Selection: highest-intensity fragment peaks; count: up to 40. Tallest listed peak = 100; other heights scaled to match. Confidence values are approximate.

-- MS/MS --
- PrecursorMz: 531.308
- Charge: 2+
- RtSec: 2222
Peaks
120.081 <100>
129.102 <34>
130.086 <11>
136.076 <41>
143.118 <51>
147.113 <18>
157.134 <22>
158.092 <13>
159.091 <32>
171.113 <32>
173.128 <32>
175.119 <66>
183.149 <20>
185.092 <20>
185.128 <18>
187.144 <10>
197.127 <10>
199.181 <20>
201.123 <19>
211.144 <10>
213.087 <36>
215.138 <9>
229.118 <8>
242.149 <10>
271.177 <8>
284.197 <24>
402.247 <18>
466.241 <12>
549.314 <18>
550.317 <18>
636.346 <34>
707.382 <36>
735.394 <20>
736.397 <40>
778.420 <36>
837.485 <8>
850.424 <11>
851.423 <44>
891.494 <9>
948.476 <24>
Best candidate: GLLAAGLFSGR (secure)
Monoisotopic mass: 1060.6029 Da
Intensity explained: 45%
Cleavages seen: 6 of 10
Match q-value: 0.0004
Order not fixed by the main ion series: G1-L2, G6-L7, F8-G10
Ion assignments: 120.081 (immonium F), 175.119 (y1), 143.118 (a2), 707.382 (y7), 778.420 (y8), 636.346 (y6), 171.113 (b2), 284.197 (b3), 157.134 (internal LA-CO), 185.128 (internal LA), 158.092 (y1-NH3), 466.241 (y4), 242.149 (internal AGL)

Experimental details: Organism of origin: Gallus gallus. Proteins were proteolysed with trypsin. MS/MS on Q Exactive HF, fragmentation by HCD.